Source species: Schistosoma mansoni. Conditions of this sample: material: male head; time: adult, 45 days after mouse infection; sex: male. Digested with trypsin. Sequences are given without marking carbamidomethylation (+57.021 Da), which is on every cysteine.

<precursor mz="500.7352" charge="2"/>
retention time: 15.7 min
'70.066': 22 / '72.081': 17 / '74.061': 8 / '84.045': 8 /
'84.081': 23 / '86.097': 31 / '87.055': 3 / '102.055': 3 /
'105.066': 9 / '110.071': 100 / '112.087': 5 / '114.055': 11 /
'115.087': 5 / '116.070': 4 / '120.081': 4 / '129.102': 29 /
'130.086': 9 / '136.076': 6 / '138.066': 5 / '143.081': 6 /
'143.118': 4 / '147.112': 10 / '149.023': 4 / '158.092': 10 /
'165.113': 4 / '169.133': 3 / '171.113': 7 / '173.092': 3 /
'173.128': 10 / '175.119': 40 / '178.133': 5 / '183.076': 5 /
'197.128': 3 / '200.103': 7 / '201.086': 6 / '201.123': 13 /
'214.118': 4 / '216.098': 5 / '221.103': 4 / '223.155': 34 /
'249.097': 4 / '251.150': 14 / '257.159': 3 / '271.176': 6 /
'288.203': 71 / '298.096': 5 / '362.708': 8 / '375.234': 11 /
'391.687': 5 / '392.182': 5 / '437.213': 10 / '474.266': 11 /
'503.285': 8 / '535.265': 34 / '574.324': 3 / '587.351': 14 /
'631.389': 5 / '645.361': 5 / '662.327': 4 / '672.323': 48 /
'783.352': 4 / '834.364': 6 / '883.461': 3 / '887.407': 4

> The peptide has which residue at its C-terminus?
It is arginine (R).

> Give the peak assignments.
175.119: y_1
288.203: y_2
375.234: y_3
535.265: y_4
672.323: y_5
887.407: y_7
114.055: b_1
201.086: b_2
158.092: y_1-NH3
271.176: y_2-NH3
783.352: y_6-NH3
391.687: y_6-H2O++
392.182: y_6-NH3++
183.076: b_2-H2O
173.092: a_2
173.128: int. SI-CO
201.123: int. SI
216.098: int. SQ
298.096: int. HC
84.045: immonium Q-NH3
86.097: immonium L/I
110.071: immonium H
112.087: immonium R-NH3

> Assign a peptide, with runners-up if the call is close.
[+42.0106]-ASQHCSIR, probability 99%